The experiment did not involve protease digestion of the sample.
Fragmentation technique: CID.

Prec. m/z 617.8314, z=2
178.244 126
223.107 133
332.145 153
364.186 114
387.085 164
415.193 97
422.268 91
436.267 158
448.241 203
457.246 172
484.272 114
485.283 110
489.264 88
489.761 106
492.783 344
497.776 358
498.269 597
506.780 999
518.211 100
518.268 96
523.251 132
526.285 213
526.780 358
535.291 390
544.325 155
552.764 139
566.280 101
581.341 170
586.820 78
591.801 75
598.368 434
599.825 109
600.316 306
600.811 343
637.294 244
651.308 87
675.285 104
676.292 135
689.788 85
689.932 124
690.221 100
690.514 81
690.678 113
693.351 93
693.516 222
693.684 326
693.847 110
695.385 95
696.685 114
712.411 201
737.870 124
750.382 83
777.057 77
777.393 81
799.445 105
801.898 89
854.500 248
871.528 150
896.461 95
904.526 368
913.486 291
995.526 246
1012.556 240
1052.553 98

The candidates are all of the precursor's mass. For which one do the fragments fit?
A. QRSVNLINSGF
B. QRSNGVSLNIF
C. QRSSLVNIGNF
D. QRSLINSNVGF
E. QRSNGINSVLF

D

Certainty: 99%
Peak assignments: 223.107 (y2), 415.193 (int(NSNV)), 448.241 (b8-H2O^2+), 457.246 (b8^2+), 485.283 (b4), 497.776 (b9-H2O^2+), 498.269 (b9-NH3^2+), 506.780 (b9^2+), 523.251 (y5), 526.285 (b10-H2O^2+), 526.780 (b10-NH3^2+), 535.291 (b10^2+), 581.341 (b5-NH3), 598.368 (b5), 637.294 (y6), 695.385 (b6-NH3), 712.411 (b6), 750.382 (y7), 799.445 (b7), 896.461 (b8-NH3), 913.486 (b8), 995.526 (b9-NH3), 1012.556 (b9), 1052.553 (b10-NH3)